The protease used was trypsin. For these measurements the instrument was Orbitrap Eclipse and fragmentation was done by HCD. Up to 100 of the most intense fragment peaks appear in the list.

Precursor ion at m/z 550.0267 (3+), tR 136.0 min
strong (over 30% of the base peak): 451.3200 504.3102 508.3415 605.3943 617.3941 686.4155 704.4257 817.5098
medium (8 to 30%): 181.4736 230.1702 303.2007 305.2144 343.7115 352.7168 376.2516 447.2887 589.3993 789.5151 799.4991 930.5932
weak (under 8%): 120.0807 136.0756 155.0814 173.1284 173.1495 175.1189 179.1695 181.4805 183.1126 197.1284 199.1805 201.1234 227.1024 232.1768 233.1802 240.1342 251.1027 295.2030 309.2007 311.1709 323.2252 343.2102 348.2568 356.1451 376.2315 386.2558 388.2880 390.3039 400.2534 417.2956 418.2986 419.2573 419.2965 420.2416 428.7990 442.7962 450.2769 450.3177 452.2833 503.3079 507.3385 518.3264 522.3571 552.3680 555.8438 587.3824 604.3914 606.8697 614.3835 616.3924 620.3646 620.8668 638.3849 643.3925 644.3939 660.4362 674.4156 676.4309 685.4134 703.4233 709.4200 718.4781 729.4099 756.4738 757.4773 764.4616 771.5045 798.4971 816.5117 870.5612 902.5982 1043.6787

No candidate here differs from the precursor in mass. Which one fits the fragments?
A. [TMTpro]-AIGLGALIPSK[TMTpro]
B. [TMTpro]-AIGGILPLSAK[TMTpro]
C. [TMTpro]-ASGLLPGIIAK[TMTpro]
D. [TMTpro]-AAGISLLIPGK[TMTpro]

Option D: [TMTpro]-AAGISLLIPGK[TMTpro].

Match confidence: 0.99
Peak assignments: 451.3200 [y1], 508.3415 [y2], 605.3943 [y3], 303.2007 [y3^2], 718.4781 [y4], 376.2516 [b1], 447.2887 [b2], 504.3102 [b3], 617.3941 [b4], 704.4257 [b5], 817.5098 [b6], 930.5932 [b7], 1043.6787 [b8], 587.3824 [y3-H2O], 507.3385 [y7-H2O^2], 686.4155 [b5-H2O], 799.4991 [b6-H2O], 348.2568 [a1], 419.2965 [a2], 589.3993 [a4], 676.4309 [a5], 789.5151 [a6], 902.5982 [a7], 155.0814 [internal PG], 173.1284 [internal IS-CO], 183.1126 [internal IS-H2O], 201.1234 [internal IS], 305.2144 [tag ion]